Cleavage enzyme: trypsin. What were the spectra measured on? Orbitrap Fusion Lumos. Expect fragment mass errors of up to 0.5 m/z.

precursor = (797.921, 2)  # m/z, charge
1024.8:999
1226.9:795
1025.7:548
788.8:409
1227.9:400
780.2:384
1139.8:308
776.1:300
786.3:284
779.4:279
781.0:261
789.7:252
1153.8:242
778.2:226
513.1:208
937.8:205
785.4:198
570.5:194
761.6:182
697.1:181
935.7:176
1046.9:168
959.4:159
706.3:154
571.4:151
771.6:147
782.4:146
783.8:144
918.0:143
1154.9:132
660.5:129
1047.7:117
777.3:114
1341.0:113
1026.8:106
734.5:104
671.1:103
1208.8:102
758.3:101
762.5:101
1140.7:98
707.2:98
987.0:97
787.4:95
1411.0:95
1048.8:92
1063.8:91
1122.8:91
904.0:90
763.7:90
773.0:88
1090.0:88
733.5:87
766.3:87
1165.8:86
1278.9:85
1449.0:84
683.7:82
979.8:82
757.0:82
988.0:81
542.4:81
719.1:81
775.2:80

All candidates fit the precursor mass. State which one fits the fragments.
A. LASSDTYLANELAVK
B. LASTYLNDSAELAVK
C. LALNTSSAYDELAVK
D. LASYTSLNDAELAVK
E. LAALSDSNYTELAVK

It is E, LAALSDSNYTELAVK. Matched b and y fragment ions: 5 for A, 6 for B, 7 for C, 5 for D and 14 for E.

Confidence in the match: very high, 99%
Peak identities: 660.5 = y6 | 937.8 = y8 +NY | 1024.8 = y9 +S | 513.1 = y9++ | 1139.8 = y10 +D | 570.5 = y10++ | 1226.9 = y11 +S | 1411.0 = y13 +AL | 706.3 = y13++ | 935.7 = b9 | 1165.8 = b11 +TE | 1278.9 = b12 +L | 1449.0 = b14 +AV | 1122.8 = y10-NH3 | 1208.8 = y11-H2O | 788.8 = precursor-H2O++ | 1025.7 = y9 iso1 | 1140.7 = y10 iso1 | 1227.9 = y11 iso1